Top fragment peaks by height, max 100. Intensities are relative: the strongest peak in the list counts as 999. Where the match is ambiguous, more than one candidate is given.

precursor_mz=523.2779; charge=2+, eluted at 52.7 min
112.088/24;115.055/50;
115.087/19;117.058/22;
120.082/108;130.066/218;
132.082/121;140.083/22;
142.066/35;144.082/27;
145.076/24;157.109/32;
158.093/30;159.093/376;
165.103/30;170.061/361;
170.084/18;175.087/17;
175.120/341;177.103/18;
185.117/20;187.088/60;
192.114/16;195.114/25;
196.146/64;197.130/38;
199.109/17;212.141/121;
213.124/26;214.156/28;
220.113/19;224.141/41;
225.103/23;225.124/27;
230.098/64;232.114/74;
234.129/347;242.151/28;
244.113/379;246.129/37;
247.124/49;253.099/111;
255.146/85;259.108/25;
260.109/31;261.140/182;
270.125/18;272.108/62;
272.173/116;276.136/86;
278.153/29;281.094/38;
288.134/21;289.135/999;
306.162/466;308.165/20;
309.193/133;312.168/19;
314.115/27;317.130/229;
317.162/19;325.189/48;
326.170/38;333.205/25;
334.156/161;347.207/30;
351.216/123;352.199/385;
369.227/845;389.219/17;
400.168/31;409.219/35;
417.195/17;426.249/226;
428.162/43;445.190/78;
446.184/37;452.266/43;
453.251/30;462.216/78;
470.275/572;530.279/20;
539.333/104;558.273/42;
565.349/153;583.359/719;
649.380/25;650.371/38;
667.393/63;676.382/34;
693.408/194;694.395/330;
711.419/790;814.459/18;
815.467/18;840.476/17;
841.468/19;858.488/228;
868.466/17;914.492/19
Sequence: WFQLTPPR as its M+1 isotope (fairly high)
Mods: none; Elemental formula: C51H73N13O11; Calculated monoisotopic mass: 1043.5553 Da; Observed mass: 1044.541 Da (M+1 peak); Order not fixed by the main ion series: none
Fragment annotation:
mz,ion
369.227,y3
711.419,y6
583.359,y5
470.275,y4
306.162,a2
352.199,y3-NH3
159.093,Imm-W
175.120,y1
694.395,y6-NH3
858.488,y7
693.408,y6-H2O
334.156,b2
565.349,y5-H2O
351.216,y3-H2O
272.173,y2
120.082,Imm-F
276.136,internal FQ
255.146,y2-NH3
462.216,b3
445.190,b3-NH3
452.266,y4-H2O
558.273,b4-NH3
157.109,y1-H2O
453.251,y4-NH3
158.093,y1-NH3
347.207,y6-H2O^2+
242.151,internal QL
214.156,internal QL-CO
195.114,internal PP
112.088,Imm-R-NH3
841.468,y7-NH3
389.219,internal FQL
199.109,internal TP
840.476,y7-H2O

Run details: organism=Homo sapiens. Cleavage enzyme: trypsin. Ions fragmented via HCD.